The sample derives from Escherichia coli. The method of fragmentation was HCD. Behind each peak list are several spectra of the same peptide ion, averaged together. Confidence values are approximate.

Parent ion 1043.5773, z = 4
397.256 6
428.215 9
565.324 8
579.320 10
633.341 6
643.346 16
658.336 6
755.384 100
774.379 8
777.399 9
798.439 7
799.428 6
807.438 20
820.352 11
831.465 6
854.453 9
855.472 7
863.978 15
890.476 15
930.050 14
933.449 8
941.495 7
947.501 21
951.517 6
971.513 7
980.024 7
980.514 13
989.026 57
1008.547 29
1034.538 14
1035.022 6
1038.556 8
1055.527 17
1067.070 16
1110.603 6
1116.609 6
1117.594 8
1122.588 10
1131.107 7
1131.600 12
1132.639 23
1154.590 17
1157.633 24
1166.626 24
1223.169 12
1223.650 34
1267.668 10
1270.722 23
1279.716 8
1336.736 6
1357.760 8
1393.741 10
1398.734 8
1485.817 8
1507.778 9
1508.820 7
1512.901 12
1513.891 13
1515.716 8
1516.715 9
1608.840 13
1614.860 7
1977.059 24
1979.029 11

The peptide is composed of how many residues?
40 residues.

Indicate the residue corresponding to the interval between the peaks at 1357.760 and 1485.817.
Difference 128.057, in line with glutamine (Q) (residue mass 128.059).

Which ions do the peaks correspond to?
y19 2+ 989.026; y11 1223.650; y9 1008.547; y23 2+ 1166.626; y19 1977.059; b11 1157.633; b12 1270.722; b9 947.501; b15 2+ 807.438; y21 2+ 1067.070; b16 2+ 863.978; b8 890.476; y19-NH3 2+ 980.514; y15 1608.840; y24 2+ 1223.169; y22 2+ isotope 1131.600; y22-NH3 2+ 1122.588; y13 1393.741; b11 2+ 579.320; b7 777.399; y14 1507.778; b14 1485.817; y20 2+ 1038.556; b13 1357.760; y25 2+ 1279.716; b16-NH3 2+ 855.472; y22 2+ 1131.107; y19-H2O 2+ 980.024; b15-H2O 2+ 798.439; b5 633.341; y12 1336.736; y3 397.256

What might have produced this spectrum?
IERYAGSLGPLLSQQLIAKGVPASLTNGINTPDSQIAHLK
Confidence: near certain

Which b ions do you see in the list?
b5, b7, b8, b9, b11, b12, b13, b14, b15 and b16.

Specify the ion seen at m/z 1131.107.
At m/z 1131.107 the ion is y22 2+, which denotes the last 22 residues (KGVPASLTNGINTPDSQIAHLK), charge 2+.